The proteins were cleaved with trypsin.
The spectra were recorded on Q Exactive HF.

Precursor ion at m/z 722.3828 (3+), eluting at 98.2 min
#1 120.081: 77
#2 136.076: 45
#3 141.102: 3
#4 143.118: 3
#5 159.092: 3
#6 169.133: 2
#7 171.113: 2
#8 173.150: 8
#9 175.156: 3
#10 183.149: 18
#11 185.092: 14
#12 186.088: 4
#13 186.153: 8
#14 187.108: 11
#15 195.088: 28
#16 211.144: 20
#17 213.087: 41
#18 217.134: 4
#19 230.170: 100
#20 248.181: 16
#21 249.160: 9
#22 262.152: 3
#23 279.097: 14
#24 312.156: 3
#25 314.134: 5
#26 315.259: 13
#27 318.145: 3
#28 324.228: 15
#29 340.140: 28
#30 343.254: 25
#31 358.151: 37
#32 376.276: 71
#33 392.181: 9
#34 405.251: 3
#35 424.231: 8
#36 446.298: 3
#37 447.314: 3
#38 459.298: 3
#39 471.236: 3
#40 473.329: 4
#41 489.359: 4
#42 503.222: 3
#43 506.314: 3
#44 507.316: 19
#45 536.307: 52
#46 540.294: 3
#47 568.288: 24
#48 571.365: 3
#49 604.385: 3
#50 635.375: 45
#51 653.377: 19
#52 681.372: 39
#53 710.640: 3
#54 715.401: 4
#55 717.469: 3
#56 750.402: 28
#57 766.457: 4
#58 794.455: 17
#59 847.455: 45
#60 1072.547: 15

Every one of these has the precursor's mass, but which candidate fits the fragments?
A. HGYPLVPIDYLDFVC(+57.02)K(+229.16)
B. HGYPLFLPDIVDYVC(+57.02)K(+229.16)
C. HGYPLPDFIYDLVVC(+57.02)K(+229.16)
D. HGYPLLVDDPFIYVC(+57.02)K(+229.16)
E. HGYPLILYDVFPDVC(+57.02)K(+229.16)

Answer E: HGYPLILYDVFPDVC(+57.02)K(+229.16).

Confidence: 0.99
Peak labels:
y1 376.276
y2 536.307
y3 635.375
y4 750.402
y5 847.455
y5^2+ 424.231
b2 195.088
b3 358.151
b5 568.288
b6 681.372
b7 794.455
b9 1072.547
b3-18 340.140
a5 540.294
a6 653.377
a7 766.457
int(PL-28) 183.149
int(PD-28) 185.092
int(PL) 211.144
int(PD) 213.087
int(YD) 279.097
int(PDV) 312.156
int(GYP) 318.145
int(PLI) 324.228
int(LYD) 392.181
int(PLILYD) 715.401
Imm-F 120.081
Imm-Y 136.076
cleaved tag 230.170